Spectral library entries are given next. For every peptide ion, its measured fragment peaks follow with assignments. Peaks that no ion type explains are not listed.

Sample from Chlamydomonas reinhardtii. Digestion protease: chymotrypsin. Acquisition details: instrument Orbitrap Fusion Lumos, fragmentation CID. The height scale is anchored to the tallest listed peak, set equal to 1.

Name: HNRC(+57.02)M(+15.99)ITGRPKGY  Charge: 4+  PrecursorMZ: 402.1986
mz 136.0757 intensity 0.06 Y immonium | mz 182.0811 intensity 0.02 y(1) | mz 239.1028 intensity 0.02 y(2) | mz 381.5154 intensity 0.04 b(9)^3 | mz 386.1996 intensity 1.00 p-64^4 | mz 386.4492 intensity 0.52 p-64^4 13C | mz 389.7133 intensity 0.02 y(7)^2 | mz 446.2563 intensity 0.02 y(8)^2 | mz 452.2286 intensity 0.03 y(11)^3 | mz 456.5643 intensity 0.08 b(11)^3
mz 464.2513 intensity 0.02 y(4) | mz 475.5713 intensity 0.10 b(12)^3 | mz 490.2428 intensity 0.23 y(12)^3 | mz 778.4217 intensity 0.01 y(7)
How sure: confident, 99%